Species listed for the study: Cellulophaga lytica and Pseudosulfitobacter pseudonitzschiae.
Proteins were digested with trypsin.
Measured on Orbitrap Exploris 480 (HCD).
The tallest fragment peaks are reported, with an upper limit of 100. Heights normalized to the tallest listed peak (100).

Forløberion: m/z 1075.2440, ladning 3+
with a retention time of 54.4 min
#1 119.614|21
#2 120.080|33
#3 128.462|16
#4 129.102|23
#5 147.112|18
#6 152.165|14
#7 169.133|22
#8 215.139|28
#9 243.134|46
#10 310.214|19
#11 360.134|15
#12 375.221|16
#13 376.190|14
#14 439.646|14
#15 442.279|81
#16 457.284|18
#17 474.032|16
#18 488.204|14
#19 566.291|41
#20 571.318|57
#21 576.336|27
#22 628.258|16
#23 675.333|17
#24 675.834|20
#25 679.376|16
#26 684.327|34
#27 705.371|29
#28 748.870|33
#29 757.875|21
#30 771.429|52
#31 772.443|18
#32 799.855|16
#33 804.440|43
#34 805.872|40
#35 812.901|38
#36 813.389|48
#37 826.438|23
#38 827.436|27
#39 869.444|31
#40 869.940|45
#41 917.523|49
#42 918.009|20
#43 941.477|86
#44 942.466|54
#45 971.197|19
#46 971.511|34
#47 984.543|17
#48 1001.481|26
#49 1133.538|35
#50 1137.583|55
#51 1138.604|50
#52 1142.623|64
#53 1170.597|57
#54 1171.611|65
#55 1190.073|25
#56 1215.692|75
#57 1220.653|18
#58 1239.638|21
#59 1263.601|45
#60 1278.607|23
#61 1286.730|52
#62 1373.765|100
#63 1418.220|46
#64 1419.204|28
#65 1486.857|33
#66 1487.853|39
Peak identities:
y1	147.112
y5	576.336
y6	705.371
y7	804.440
y8	917.523
y11	1215.692
y12	1286.730
y13	1373.765
y14	1486.857
b5	566.291
b6	679.376
b7	826.438
b8	941.477
b10	1137.583
b13 2+	748.870
b14 2+	812.901
b15 2+	869.444
y1-H2O	129.102
y10-NH3 2+	571.318
y18-H2O 2+	984.543
b11-H2O	1220.653
b12-H2O 2+	675.333
imm. F	120.080
b12-H2O 2+ M+1	675.834
b15 2+ M+1	869.940
y14 M+1	1487.853
Likeliest peptide: ISLHDLFDPVTEEQLLSAGQLIVESDVKK (confident)
Modified residues: none
Molecular formula: C144H235N35O48
Calculated mass: 3222.7024 Da
Precursor error: +2.4 ppm
Observed mass: 3222.710 Da